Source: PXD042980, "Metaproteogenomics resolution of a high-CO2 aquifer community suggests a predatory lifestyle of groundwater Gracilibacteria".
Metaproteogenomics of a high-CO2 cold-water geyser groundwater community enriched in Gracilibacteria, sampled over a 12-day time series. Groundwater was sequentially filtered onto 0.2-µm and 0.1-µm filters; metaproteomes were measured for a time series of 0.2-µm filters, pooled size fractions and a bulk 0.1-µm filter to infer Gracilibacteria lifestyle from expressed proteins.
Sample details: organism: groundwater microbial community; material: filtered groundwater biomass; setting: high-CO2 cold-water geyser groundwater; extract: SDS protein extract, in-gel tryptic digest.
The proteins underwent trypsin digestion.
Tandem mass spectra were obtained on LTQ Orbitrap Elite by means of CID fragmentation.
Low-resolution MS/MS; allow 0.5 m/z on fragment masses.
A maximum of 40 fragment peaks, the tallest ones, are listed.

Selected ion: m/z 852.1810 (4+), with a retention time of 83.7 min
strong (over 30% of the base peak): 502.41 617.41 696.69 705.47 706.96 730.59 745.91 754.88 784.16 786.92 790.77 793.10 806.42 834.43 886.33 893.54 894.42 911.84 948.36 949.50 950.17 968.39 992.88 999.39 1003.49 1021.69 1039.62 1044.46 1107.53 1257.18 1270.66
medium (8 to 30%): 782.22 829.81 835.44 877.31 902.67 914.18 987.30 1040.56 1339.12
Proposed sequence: EFAIVALHSAPSDAVAEINSLYDVYLDVQQK, strong
PTMs: none | Calculated monoisotopic mass: 3404.7140 Da | Intensity explained: 57% | Bond coverage: 11 of 30 | Precursor neutral mass: 3404.695 Da | Order taken from the database: E1-A10, P11-A14, E17-I18, N19-L21, D23-V24, V28-K31
Ions assigned:
y4	502.41
y5	617.41
b14++	705.47
y6	730.59
b15++	754.88
b16++	790.77
y13++	793.10
y7	893.54
y7 13C	894.42
b18-H2O++	902.67
b18++	911.84
y15++	914.18
y16++	949.50
y17++	999.39
b10	1039.62
b10 13C	1040.56
y9	1107.53
b24++	1257.18
y10	1270.66
b25++	1339.12